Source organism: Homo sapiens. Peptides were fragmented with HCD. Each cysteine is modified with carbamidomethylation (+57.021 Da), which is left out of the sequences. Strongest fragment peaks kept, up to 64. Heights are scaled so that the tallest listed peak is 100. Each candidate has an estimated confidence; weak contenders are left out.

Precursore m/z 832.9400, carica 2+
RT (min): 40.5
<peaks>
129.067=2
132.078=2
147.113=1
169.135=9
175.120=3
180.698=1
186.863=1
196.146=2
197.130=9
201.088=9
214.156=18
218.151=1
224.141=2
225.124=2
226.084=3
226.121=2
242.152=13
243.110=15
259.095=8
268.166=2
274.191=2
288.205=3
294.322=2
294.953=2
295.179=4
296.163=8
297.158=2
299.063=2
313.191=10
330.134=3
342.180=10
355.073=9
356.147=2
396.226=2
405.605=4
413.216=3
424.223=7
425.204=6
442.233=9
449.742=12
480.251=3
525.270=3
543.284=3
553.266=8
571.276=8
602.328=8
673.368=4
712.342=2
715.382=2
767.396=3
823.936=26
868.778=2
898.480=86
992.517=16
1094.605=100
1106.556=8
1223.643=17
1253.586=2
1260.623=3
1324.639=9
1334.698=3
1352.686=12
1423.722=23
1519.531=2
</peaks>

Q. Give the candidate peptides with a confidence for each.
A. {"QLAEEPVPQAGQELR": "99%"}

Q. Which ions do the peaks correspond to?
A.
  129.067 internal AG
  169.135 internal PV-28
  175.120 y1
  197.130 internal PV
  201.088 internal AE
  214.156 a2
  224.141 b2-18
  225.124 b2-17
  226.121 internal PQ
  242.152 b2
  259.095 internal EE
  288.205 y2
  295.179 b3-18
  296.163 b3-17
  297.158 internal PQA
  313.191 b3
  330.134 internal AEE
  356.147 internal EEP
  396.226 internal VPQA
  424.223 b4-18
  425.204 b4-17
  442.233 b4
  449.742 y8^2
  543.284 a5
  553.266 b5-18
  571.276 b5
  602.328 y5
  673.368 y6
  767.396 b7
  823.936 parent-18^2
  898.480 y8
  992.517 b9
  1094.605 y10
  1223.643 y11
  1352.686 y12
  1423.722 y13

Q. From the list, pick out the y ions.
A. y1, y2, y5, y6, y8, y10, y11, y12 and y13.

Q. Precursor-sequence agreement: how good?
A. Compared with the calculated m/z (832.9338), the error amounts to +7.5 ppm.